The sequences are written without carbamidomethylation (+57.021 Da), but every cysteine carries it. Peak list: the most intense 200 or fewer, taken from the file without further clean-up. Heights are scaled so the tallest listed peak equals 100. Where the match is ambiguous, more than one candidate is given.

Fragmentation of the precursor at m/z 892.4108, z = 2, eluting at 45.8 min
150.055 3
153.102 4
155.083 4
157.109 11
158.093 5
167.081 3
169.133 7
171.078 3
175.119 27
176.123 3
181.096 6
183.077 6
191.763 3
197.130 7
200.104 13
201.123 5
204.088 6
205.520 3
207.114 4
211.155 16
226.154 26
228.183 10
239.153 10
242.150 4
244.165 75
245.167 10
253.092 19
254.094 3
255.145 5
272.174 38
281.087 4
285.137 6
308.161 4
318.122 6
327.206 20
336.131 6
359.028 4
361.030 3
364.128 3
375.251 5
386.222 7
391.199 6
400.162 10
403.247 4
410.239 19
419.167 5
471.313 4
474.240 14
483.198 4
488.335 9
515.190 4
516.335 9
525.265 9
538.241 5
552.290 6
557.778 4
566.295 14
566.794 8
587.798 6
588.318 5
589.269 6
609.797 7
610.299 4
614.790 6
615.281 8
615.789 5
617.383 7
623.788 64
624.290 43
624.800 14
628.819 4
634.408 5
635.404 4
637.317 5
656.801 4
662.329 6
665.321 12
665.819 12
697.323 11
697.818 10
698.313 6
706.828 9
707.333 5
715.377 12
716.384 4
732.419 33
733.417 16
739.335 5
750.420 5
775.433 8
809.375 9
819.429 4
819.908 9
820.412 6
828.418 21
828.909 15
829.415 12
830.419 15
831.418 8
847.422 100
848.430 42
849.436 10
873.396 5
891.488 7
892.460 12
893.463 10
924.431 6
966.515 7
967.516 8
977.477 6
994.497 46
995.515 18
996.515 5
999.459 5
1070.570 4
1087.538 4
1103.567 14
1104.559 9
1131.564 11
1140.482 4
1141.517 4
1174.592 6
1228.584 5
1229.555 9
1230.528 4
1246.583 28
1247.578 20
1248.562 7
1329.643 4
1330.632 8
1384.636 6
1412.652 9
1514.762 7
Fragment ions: 226.15 [y2-H2O]; 228.18 [a2]; 239.15 [b2-NH3]; 244.17 [y2]; 245.17 [y2 isotope]; 253.09 [internal HD]; 254.09 [internal HD isotope]; 285.14 [internal FH]; 327.21 [y3-CH4SO]; 375.25 [a3]; 386.22 [b3-NH3]; 391.20 [y3]; 400.16 [internal DFH]; 403.25 [b3]; 474.24 [y4-CH4SO]; 488.34 [a4]; 515.19 [internal DDFH]; 516.34 [b4]; 538.24 [y4]; 557.78 [b9-NH3²⁺]; 566.30 [b9²⁺]; 566.79 [b9²⁺ isotope]; 589.27 [y5-CH4SO]; 614.79 [b10-H2O²⁺]; 615.28 [b10-NH3²⁺]; 617.38 [b5]; 623.79 [b10²⁺]; 624.29 [b10²⁺ isotope]; 697.32 [b11²⁺]; 715.38 [b6-NH3]; 716.38 [b6-NH3 isotope]; 732.42 [b6]; 733.42 [b6 isotope]; 830.42 [b7-NH3]; 831.42 [b7-NH3 isotope]; 847.42 [b7]; 848.43 [b7 isotope]; 849.44 [b7 2nd isotope]; 873.40 [y7-CH4SO]; 977.48 [b8-NH3]; 994.50 [b8]; 1103.57 [a9]; 1131.56 [b9]; 1228.58 [b10-H2O]; 1229.56 [b10-NH3]; 1246.58 [b10]; 1247.58 [b10 isotope]
Interpretation: RVFITDDFHDM[Oxidation]M[Oxidation]PK
Confidence in the match: 0.99
Monoisotopic mass: 1782.8069 Da; Error: +0.1 ppm; Bond coverage: 10 of 13; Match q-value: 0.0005; Source protein: Endoplasmin (HSP90B1, P14625); Precursor neutral mass: 1782.807 Da; Residues whose order the peaks leave open: R1-F3, P13-K14

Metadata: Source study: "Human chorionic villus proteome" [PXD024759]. Organism: Homo sapiens. Experimental condition: material: chorionic villus. The digestion used trypsin. Source instrument: Q Exactive.